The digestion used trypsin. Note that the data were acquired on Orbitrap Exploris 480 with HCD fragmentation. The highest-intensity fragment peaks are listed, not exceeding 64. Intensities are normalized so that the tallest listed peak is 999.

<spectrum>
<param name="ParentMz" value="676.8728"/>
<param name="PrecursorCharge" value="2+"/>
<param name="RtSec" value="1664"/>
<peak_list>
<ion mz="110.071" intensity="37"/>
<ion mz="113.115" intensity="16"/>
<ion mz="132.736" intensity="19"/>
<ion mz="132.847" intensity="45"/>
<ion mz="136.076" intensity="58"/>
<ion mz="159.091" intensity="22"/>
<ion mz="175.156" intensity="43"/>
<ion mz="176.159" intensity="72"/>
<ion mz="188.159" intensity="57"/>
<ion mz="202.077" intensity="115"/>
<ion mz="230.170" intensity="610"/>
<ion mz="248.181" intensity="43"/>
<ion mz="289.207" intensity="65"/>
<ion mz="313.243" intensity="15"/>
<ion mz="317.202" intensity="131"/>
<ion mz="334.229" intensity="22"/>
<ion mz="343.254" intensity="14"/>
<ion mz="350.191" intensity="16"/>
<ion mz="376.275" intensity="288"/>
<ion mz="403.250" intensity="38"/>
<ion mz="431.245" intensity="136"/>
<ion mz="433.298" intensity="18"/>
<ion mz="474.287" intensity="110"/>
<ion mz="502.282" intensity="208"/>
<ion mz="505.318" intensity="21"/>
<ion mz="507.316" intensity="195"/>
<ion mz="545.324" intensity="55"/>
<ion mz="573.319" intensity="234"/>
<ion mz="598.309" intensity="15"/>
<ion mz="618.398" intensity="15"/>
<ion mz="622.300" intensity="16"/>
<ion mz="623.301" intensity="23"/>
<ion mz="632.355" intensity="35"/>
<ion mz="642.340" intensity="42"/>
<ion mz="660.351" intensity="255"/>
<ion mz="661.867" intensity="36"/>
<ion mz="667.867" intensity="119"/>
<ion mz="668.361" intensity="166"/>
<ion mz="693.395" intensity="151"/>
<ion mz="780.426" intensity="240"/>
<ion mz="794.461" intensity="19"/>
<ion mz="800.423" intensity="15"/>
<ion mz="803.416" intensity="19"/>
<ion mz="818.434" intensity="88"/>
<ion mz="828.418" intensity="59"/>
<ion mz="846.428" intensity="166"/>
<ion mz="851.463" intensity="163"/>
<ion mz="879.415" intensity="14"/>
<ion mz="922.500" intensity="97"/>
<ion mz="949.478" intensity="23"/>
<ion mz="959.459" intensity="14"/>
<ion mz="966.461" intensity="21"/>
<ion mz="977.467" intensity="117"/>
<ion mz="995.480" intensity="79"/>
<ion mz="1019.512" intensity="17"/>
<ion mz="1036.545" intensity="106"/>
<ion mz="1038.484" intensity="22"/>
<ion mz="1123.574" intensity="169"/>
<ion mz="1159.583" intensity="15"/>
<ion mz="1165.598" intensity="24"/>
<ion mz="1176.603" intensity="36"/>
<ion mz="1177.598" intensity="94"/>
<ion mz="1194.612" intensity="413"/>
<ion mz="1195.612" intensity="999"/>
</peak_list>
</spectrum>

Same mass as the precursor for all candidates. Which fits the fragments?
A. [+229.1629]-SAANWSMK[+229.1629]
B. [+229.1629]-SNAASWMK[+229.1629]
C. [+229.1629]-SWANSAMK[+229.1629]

[+229.1629]-SNAASWMK[+229.1629], candidate B. b and y ion matches: 8 for A, 14 for B and 6 for C.

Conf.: high
Fragment annotation: 230.170 -> tag ion | 376.275 -> y1 | 660.351 -> b5 | 780.426 -> y4 | 573.319 -> b4 | 502.282 -> b3 | 507.316 -> y2 | 846.428 -> b6 | 668.361 -> parent-NH3(2+) | 851.463 -> y5 | 693.395 -> y3 | 431.245 -> b2 | 317.202 -> b1 | 667.867 -> parent-H2O(2+) | 977.467 -> b7 | 474.287 -> a3 | 1036.545 -> y7 | 922.500 -> y6 | 818.434 -> a6 | 289.207 -> a1 | 828.418 -> b6-H2O | 545.324 -> a4 | 642.340 -> b5-H2O | 403.250 -> a2 | 632.355 -> a5 | 949.478 -> a7 | 159.091 -> imm W | 1019.512 -> y7-NH3 | 959.459 -> b7-H2O